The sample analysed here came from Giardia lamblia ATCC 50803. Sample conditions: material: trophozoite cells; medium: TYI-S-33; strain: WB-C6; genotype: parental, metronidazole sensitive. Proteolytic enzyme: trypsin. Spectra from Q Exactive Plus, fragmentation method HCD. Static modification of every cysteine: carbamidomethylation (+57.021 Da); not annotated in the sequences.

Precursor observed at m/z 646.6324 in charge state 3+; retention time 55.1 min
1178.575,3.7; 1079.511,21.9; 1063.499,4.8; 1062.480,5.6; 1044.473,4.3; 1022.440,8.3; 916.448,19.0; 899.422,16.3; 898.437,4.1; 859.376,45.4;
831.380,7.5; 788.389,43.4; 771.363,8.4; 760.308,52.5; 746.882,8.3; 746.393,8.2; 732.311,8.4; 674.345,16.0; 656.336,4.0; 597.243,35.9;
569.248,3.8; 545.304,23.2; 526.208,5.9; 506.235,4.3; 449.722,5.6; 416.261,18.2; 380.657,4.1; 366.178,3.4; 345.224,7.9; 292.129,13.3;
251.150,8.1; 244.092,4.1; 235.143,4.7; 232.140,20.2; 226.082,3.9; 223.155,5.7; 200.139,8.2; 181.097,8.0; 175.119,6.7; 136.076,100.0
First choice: HIDCAYVYQNEEAIGR (prob. 0.99)
Chemical formula: C83H124N24O28S; Intensity explained: 91%; Bond coverage: 14 of 15; Protein: Aldose reductase (GL50803_007260, A8BGX6); Protein positions: 33-48; Protein's organism: Giardia intestinalis; Precursor neutral mass: 1936.875 Da; Order taken from the database: H1-I2
Annotated peaks: 175.12 (y1 +R); 232.14 (y2 +G); 345.22 (y3 +I); 416.26 (y4 +A); 545.30 (y5 +E); 674.35 (y6 +E); 788.39 (y7 +N); 916.45 (y8 +Q); 1079.51 (y9 +Y); 1178.58 (y10 +V); 251.15 (b2 +HI); 366.18 (b3 +D); 526.21 (b4 +C); 597.24 (b5 +A); 760.31 (b6 +Y); 380.66 (b6(2+)); 859.38 (b7 +V); 1022.44 (b8 +Y); 656.34 (y6-18); 771.36 (y7-17); 898.44 (y8-18); 899.42 (y8-17); 449.72 (y8-18(2+)); 1062.48 (y9-17); 223.16 (a2); 569.25 (a5); 732.31 (a6); 831.38 (a7); 226.08 (NE-18 internal); 244.09 (NE internal); 292.13 (YQ internal); 136.08 (immonium Y)